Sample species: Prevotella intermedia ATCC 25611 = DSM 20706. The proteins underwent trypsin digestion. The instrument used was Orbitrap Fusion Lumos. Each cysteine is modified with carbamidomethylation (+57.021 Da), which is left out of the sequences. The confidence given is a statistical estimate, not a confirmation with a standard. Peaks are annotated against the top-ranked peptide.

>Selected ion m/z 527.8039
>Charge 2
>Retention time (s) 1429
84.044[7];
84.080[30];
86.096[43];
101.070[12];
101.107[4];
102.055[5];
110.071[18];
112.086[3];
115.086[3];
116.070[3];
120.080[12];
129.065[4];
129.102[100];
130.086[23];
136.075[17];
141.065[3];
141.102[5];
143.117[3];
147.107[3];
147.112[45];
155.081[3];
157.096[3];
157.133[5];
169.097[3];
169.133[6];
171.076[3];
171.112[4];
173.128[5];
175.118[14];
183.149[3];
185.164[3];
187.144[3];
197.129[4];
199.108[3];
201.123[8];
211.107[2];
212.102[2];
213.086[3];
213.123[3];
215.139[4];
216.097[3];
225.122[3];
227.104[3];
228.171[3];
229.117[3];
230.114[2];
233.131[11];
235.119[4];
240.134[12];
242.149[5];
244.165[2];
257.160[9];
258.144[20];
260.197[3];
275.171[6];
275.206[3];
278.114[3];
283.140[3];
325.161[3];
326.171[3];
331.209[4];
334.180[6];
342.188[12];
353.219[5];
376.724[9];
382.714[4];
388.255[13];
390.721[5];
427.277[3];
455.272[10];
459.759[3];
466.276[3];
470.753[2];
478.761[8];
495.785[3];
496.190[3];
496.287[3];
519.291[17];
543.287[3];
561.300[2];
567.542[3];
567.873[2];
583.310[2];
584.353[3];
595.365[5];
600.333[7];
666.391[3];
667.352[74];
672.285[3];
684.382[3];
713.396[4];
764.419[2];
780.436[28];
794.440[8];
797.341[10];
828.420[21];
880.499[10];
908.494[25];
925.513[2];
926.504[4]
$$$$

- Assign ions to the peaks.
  {"147.112": "y1", "275.171": "y2", "388.255": "y3", "600.333": "y5", "342.188": "b3", "455.272": "b4", "667.352": "b6", "334.180": "b6++", "780.436": "b7", "390.721": "b7++", "908.494": "b8", "129.102": "y1-H2O", "130.086": "y1-NH3", "257.160": "y2-H2O", "258.144": "y2-NH3", "583.310": "y5-NH3", "325.161": "b3-NH3", "427.277": "a4", "880.499": "a8", "519.291": "precursor-NH3++", "326.171": "int. LPD", "84.044": "Q-NH3 immonium", "84.080": "K-NH3 immonium", "86.096": "L/I immonium", "101.070": "Q immonium", "101.107": "K immonium", "112.086": "R-NH3 immonium"}

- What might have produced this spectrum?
  ANRLPDLQK
Confidence in the match: firm, 99%
Further peaks fit a co-eluting peptide: VKDGLPDGVR/2 at m/z 528.30, with y1 175.118, b2 228.171, y3 331.209, y5 543.287, y7 713.396, y8 828.420